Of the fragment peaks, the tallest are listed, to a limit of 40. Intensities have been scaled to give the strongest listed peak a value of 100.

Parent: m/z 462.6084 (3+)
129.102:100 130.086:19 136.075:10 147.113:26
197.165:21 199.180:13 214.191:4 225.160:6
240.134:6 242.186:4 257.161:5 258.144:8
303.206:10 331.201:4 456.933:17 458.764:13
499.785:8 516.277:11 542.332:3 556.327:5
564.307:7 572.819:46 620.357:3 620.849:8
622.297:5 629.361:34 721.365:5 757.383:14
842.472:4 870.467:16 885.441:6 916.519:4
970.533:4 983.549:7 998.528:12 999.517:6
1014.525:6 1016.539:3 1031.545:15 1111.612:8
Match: KIIDSVRGELQK [very high]
Error: -0.3 ppm
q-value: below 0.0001
Taxon: Homo sapiens
Neutral mass: 1384.803 Da
Peaks accounted for:
129.102:100(y1-H2O) 130.086:19(y1-NH3) 136.075:10(?) 147.113:26(y1)
197.165:21(?) 199.180:13(?) 214.191:4(a2) 225.160:6(b2-NH3)
240.134:6(?) 242.186:4(b2) 257.161:5(y2-H2O) 258.144:8(y2-NH3)
303.206:10(?) 331.201:4(?) 456.933:17(prec-NH3^3) 458.764:13(y8^2)
499.785:8(b9^2) 516.277:11(y9^2) 542.332:3(?) 556.327:5(b10^2)
564.307:7(y10-NH3^2) 572.819:46(y10^2) 620.357:3(b11^2) 620.849:8(y11-NH3^2)
622.297:5(?) 629.361:34(y11^2) 721.365:5(?) 757.383:14(?)
842.472:4(?) 870.467:16(?) 885.441:6(?) 916.519:4(y8)
970.533:4(?) 983.549:7(?) 998.528:12(?) 999.517:6(?)
1014.525:6(y9-NH3) 1016.539:3(?) 1031.545:15(y9) 1111.612:8(?)

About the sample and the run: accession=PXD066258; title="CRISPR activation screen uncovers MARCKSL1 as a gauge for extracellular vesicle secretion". Sample origin: Homo sapiens. The proteins underwent trypsin digestion. Fragmentation technique: HCD.